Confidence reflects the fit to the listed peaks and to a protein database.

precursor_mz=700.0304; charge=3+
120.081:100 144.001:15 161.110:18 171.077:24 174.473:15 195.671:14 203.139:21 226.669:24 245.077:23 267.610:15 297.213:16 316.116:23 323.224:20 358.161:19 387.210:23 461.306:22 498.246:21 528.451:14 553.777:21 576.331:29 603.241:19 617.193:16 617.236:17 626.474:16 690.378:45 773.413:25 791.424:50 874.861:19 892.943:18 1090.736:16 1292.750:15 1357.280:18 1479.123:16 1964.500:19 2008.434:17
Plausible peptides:
1) (tmtpro)-GVDNTFADELVELSTAL [90%]
Matched intensity: 42%; Bonds covered: 5 of 16; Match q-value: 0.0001; From protein: Complement component 1 Q subcomponent-binding protein, mitochondrial (C1QBP, Q07021); Protein positions: 247-263; Measured neutral mass: 2097.069 Da
What each peak is: [(203.139, "y(2)"), (461.306, "b(2)"), (576.331, "b(3)"), (690.378, "b(4)"), (791.424, "b(5)"), (773.413, "b(5)-H2O"), (316.116, "int(ADE)"), (358.161, "int(DEL)"), (120.081, "imm. F")]

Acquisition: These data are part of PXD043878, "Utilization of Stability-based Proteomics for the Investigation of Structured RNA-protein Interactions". Material from Homo sapiens was analysed. Proteins were subjected to digestion with trypsin. The peptide ions were fragmented by HCD; the mass spectrometer was Orbitrap Exploris 480.